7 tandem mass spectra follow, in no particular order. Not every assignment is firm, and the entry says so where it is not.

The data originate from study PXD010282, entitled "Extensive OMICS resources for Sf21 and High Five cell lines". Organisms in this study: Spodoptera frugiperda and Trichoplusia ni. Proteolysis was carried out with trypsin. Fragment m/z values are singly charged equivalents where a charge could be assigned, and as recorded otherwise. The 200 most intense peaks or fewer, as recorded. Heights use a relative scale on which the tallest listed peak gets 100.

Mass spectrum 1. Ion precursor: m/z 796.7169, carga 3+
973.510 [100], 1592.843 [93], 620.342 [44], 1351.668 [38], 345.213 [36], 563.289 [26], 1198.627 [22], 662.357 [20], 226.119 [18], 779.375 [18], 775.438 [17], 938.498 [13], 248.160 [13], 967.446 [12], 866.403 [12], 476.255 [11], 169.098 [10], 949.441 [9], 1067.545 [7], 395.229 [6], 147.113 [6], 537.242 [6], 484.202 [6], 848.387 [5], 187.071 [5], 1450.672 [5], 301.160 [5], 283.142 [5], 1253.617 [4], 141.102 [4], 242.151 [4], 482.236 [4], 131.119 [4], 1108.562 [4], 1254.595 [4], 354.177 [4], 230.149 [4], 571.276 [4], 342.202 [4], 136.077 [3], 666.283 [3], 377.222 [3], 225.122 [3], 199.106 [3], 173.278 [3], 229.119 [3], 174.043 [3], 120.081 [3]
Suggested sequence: GN(+0.98)NLHEISTPAGEEYLVSMPTK, 0.75; GNN(+0.98)LHEISTPAGEEYLVSMPTK, 0.20
Species: Trichoplusia ni
Fragment ions for the leading candidate:
m/z 345.213: y3
m/z 563.289: y5
m/z 662.357: y6
m/z 226.119: PAG internal
m/z 779.375: b7
m/z 775.438: y7
m/z 938.498: y8
m/z 248.160: y2
m/z 967.446: b9
m/z 866.403: b8
m/z 476.255: y4
m/z 949.441: b9-H2O
m/z 1067.545: y9
m/z 147.113: y1
m/z 537.242: b5
m/z 484.202: PAGEE internal
m/z 848.387: b8-H2O
m/z 1450.672: b14
m/z 1253.617: y11
m/z 1108.562: y20++
m/z 230.149: y2-H2O
m/z 136.077: imm. Y
m/z 666.283: b6

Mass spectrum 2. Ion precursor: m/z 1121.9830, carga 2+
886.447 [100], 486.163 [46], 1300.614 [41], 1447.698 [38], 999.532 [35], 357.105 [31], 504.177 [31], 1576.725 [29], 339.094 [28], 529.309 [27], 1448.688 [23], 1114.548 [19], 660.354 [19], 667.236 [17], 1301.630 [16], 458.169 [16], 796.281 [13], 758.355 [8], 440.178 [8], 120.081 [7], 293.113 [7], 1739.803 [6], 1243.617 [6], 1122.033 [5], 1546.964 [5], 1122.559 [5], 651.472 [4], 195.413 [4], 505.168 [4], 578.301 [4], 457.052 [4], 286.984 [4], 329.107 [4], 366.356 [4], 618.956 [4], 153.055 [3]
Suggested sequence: D(-18.01)DGSFYEFGEDIPEMPERK, 0.40; DD(-18.01)GSFYEFGEDIPEMPERK, 0.40; DDGS(-18.01)FYEFGEDIPEMPERK, 0.10
Species: Trichoplusia ni
Fragment ions for the leading candidate:
m/z 886.447: y7
m/z 486.163: b5-H2O
m/z 1300.614: y11
m/z 1447.698: y12
m/z 999.532: y8
m/z 357.105: b4
m/z 504.177: b5
m/z 1576.725: y13
m/z 339.094: b4-H2O
m/z 529.309: y4
m/z 1114.548: y9
m/z 660.354: y5
m/z 667.236: b6
m/z 796.281: b7
m/z 120.081: imm. F
m/z 293.113: YE internal
m/z 1739.803: y14
m/z 1243.617: y10
m/z 329.107: a4

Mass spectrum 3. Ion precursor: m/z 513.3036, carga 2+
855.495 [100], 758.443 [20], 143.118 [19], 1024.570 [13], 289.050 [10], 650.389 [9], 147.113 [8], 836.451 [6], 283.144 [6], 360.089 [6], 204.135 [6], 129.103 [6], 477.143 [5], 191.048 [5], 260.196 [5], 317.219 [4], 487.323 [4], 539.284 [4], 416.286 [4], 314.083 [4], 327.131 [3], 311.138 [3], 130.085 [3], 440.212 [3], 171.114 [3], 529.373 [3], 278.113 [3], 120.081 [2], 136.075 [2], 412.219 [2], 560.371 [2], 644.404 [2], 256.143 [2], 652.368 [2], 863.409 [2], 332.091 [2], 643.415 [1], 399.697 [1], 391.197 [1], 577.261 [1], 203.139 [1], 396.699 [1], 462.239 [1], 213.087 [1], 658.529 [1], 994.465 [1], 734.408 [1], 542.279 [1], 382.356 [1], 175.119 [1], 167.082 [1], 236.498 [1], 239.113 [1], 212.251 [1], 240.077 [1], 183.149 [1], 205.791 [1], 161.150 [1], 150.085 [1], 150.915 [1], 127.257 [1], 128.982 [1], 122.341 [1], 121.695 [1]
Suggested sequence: GIPN(+0.98)NIVLGK, 0.65; GIPNN(+0.98)IVLGK, 0.35
Fragment ions for the leading candidate:
m/z 855.495: y8
m/z 758.443: y7
m/z 143.118: a2
m/z 147.113: y1
m/z 204.135: y2
m/z 129.103: y1-H2O
m/z 317.219: y3
m/z 539.284: PN(+0.98)NIV internal
m/z 416.286: y4
m/z 327.131: PN(+0.98)N internal
m/z 130.085: y1-NH3
m/z 440.212: IPN(+0.98)N internal
m/z 171.114: b2
m/z 529.373: y5
m/z 652.368: PN(+0.98)NIVL internal
m/z 643.415: y6
m/z 213.087: PN(+0.98) internal

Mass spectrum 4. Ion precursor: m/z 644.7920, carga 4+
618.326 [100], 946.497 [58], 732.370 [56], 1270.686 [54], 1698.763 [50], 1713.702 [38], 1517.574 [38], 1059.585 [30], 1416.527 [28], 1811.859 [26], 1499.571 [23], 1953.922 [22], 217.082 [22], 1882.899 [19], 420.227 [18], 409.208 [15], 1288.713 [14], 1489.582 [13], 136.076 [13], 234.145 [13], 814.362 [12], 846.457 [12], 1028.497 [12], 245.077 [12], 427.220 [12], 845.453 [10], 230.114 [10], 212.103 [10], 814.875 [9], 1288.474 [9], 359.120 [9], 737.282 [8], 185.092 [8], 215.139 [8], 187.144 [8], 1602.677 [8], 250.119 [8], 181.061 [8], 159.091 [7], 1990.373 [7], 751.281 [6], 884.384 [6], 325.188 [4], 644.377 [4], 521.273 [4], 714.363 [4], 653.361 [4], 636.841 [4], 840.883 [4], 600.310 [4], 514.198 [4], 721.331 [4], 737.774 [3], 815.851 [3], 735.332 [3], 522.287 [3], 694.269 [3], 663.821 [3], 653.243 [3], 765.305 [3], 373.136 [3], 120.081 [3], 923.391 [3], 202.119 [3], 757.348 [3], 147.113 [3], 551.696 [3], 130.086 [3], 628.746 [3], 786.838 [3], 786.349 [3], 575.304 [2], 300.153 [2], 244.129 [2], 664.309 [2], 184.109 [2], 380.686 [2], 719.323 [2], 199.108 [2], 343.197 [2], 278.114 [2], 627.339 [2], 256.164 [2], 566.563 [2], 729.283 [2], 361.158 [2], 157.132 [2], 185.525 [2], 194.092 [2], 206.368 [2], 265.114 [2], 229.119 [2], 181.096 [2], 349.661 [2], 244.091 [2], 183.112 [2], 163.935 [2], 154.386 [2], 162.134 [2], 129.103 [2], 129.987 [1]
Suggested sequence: DENYTAALADADQTITLNPTWSK + a calcium ion in place of two protons (+37.947 Da) (site open), 0.90
Species: Trichoplusia ni
Fragment ions:
m/z 618.326: y5
m/z 946.497: y8
m/z 732.370: y6
m/z 1270.686: y11-H2O
m/z 1698.763: y15
m/z 1713.702: b16-H2O
m/z 1517.574: b14
m/z 1059.585: y9
m/z 1416.527: b13
m/z 1811.859: y16
m/z 1499.571: b14-H2O
m/z 1953.922: y18
m/z 217.082: a2
m/z 1882.899: y17
m/z 420.227: y3
m/z 1489.582: a14
m/z 136.076: imm. Y
m/z 234.145: y2
m/z 814.362: y14++
m/z 245.077: b2
m/z 845.453: y7
m/z 230.114: QT internal
m/z 212.103: NP internal
m/z 1288.474: b12
m/z 359.120: b3
m/z 215.139: TI internal
m/z 187.144: TI-CO internal
m/z 250.119: NY-CO internal
m/z 159.091: imm. W
m/z 325.188: LNP internal
m/z 521.273: y4
m/z 714.363: y6-H2O
m/z 840.883: y15-H2O++
m/z 600.310: y5-H2O
m/z 721.331: y12++
m/z 694.269: b6
m/z 765.305: b7
m/z 202.119: QT-CO internal
m/z 147.113: y1
m/z 130.086: y1-NH3
m/z 300.153: LAD internal
m/z 244.129: TAA internal
m/z 184.109: NP-CO internal
m/z 199.108: PT internal
m/z 343.197: QTI internal
m/z 278.114: NY internal
m/z 256.164: AAL internal
m/z 181.096: PT-H2O internal
m/z 129.103: y1-H2O

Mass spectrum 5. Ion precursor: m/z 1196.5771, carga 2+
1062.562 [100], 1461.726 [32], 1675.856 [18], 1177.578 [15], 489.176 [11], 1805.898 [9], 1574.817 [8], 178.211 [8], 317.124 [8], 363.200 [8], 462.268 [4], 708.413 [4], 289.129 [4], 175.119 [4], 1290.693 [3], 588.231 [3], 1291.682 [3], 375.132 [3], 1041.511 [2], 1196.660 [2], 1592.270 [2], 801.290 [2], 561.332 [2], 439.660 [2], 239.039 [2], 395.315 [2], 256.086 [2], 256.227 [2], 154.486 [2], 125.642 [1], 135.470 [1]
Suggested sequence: NW(+15.99)GDVETLGNLDPAGEFVVSTR, 0.75
Fragment ions:
m/z 1062.562: y10
m/z 1461.726: y14
m/z 1675.856: y16
m/z 1177.578: y11
m/z 489.176: b4
m/z 1574.817: y15
m/z 317.124: b2
m/z 363.200: y3
m/z 462.268: y4
m/z 708.413: y6
m/z 289.129: a2
m/z 175.119: y1
m/z 1290.693: y12
m/z 588.231: b5
m/z 375.132: W(+15.99)GD internal
m/z 801.290: b7-NH3
m/z 561.332: y5

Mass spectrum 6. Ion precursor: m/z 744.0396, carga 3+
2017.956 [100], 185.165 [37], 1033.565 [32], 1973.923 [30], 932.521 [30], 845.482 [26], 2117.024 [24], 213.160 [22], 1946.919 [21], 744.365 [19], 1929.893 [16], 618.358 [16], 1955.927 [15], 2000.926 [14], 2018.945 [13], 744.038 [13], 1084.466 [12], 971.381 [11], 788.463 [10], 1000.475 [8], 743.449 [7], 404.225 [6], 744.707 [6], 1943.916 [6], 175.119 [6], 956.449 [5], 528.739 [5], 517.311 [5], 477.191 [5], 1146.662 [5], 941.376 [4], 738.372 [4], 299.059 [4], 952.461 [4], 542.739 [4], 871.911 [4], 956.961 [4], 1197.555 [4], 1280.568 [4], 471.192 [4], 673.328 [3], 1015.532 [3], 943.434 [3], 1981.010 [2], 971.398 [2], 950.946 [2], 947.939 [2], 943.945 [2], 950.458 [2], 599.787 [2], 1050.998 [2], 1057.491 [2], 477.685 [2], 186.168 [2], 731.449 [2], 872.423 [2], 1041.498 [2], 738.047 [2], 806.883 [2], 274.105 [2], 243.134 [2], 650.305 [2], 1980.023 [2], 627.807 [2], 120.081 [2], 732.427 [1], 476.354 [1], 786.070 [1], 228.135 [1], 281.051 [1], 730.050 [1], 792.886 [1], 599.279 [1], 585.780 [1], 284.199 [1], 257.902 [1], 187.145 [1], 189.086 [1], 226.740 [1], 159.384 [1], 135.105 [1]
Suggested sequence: IVAGFDNESLLTSGGLTIAGTR plus a calcium ion in place of two protons (+37.947 Da), site not determined, 0.90
Species: Trichoplusia ni
Fragment ions:
m/z 2017.956: y20
m/z 185.165: a2
m/z 1033.565: y11
m/z 932.521: y10
m/z 845.482: y9
m/z 2117.024: y21
m/z 213.160: b2
m/z 1946.919: y19
m/z 1929.893: y19-NH3
m/z 618.358: y6
m/z 2000.926: y20-NH3
m/z 2018.945: y20 isotope
m/z 744.038: parent+++
m/z 1084.466: b10
m/z 971.381: b9
m/z 788.463: y8
m/z 1000.475: y20-H2O++
m/z 404.225: y4
m/z 175.119: y1
m/z 517.311: y5
m/z 1146.662: y12
m/z 738.372: parent-NH3+++
m/z 871.911: y17++
m/z 1197.555: b11
m/z 673.328: y20+++
m/z 186.168: a2 isotope
m/z 731.449: y7
m/z 738.047: parent-H2O+++
m/z 120.081: imm. F
m/z 228.135: VAG internal
m/z 284.199: b3
m/z 189.086: TS internal

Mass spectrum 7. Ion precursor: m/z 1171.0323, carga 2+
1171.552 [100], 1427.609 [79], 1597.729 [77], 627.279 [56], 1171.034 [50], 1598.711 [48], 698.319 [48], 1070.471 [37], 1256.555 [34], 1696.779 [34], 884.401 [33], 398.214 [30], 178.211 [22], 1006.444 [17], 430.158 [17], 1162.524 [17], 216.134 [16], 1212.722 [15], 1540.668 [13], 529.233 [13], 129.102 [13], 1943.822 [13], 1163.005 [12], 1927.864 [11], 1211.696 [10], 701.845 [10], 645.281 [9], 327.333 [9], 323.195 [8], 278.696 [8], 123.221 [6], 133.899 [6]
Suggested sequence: SKN(+0.98)GGAEVGLGNWGEWAGGDHNK, 0.90
PTMs: deamidation on N3
Error: -0.8 ppm
Intensity explained: 64%
Species: Trichoplusia ni
Fragment ions:
m/z 1427.609: y13
m/z 1597.729: y15
m/z 627.279: y6
m/z 1171.034: parent++
m/z 698.319: y7
m/z 1070.471: y10
m/z 1256.555: y11
m/z 1696.779: y16
m/z 884.401: y8
m/z 398.214: y3
m/z 1162.524: parent-NH3++
m/z 216.134: b2
m/z 1540.668: y14
m/z 129.102: y1-H2O
m/z 1943.822: b20
m/z 645.281: b7